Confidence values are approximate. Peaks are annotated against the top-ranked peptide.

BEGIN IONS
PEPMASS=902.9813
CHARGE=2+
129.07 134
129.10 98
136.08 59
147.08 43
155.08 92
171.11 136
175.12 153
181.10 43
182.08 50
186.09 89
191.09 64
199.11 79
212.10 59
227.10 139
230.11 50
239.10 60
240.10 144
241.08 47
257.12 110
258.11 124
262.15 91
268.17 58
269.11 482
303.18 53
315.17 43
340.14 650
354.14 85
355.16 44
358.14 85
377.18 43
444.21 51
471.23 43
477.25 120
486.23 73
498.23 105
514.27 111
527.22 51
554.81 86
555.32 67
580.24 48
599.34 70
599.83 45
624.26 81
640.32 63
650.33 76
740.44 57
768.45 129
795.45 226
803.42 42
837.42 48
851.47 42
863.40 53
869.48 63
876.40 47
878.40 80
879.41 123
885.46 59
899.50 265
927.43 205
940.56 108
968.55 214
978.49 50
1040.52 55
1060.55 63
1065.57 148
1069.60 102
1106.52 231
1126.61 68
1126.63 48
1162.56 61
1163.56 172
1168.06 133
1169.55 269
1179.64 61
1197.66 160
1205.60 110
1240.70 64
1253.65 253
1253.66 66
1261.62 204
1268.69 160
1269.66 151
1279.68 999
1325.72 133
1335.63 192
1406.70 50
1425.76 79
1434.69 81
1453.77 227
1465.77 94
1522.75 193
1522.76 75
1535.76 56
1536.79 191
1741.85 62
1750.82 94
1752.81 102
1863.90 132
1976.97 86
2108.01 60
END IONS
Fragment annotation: [(136.08, "imm Y"), (182.08, "y1"), (239.10, "y2"), (554.81, "b11-H2O(2+)"), (555.32, "b5"), (599.34, "b12(2+)"), (740.44, "a7"), (768.45, "b7"), (837.42, "y9"), (851.47, "b8-H2O"), (869.48, "b8"), (940.56, "a9"), (968.55, "b9"), (1069.60, "b10"), (1126.63, "b11"), (1179.64, "b12-H2O"), (1197.66, "b12"), (1240.70, "a13"), (1268.69, "b13"), (1325.72, "b14"), (1453.77, "b15")]
First choice: TRTPVNVTVTGAAGQIGY (99%)
Precursor mass error: +0.1 ppm | Explained intensity: 17% | Cleavages seen: 12 of 17 | Protein: Malate dehydrogenase (mdh1, A0ABY3Z0G5) | Location: 2-19 | Precursor neutral mass: 1803.948 Da | Specificity: one end was not made by the enzyme

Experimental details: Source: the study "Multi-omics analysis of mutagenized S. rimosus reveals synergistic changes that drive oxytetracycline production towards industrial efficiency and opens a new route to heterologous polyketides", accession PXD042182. Biological source: Streptomyces rimosus subsp. rimosus. Sample conditions: material: cells. The protease here was trypsin. MS/MS acquired on Q Exactive HF. Peaks come from MaxQuant's processed lists, in which most multiply charged fragments are given as 1+.